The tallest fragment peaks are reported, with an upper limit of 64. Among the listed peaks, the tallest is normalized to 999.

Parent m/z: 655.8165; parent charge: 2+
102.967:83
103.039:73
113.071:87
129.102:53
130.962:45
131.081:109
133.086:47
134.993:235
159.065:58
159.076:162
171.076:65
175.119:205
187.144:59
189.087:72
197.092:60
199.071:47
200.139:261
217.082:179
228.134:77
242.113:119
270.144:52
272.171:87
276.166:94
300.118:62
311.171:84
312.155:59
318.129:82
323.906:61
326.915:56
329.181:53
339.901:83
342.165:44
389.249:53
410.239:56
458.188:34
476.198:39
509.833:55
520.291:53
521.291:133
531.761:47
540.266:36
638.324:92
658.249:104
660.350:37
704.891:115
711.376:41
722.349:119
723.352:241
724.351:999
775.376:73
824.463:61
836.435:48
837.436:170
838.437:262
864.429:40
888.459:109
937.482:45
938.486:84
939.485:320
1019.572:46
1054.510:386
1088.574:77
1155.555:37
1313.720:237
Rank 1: ASTDTISDMLTR, 0.90
Mods: none
Precursor mass error: +0.1 ppm
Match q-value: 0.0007
Protein: Small ribosomal subunit protein uS8 (rpsH, P73307)
Residues: 2-13
Protein's organism: Synechocystis sp.
Order not fixed by the main ion series: A1-S2, T3-T5, S7-D8
Fragment assignments: y1+ = 175.119, b2+ = 159.076, b3-H2O+ = 242.113, y6+ = 722.349, a2+ = 131.081, y2+ = 276.166, y3+ = 389.249, y4+ = 520.291, b5+ = 476.198, b5-H2O+ = 458.188

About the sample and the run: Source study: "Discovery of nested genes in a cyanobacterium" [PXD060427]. This sample is of Synechocystis sp. PCC 6803 origin. The study combined ribosome profiling and deep proteomics to identify nested genes in the cyanobacterium Synechocystis sp. PCC 6803. FLAG-tagged proteins, including nested-gene products and their host-gene products, with sfGFP-FLAG as control, were expressed from a rhamnose-inducible plasmid and subjected to anti-FLAG co-immunoprecipitation in triplicate. The sample: strain: PCC 6803 wild type; material: cells; genotype: wild type carrying rhamnose-inducible FLAG-tagged protein plasmid; medium: CD medium, high-density cultivation; time: 24 h after rhamnose induction; extract: anti-FLAG co-immunoprecipitation eluate. Digestion protease: trypsin. Instrument for these spectra: Q Exactive HF. These are deconvoluted peaks, so an ion of higher charge, the precursor included, can appear at its 1+ m/z.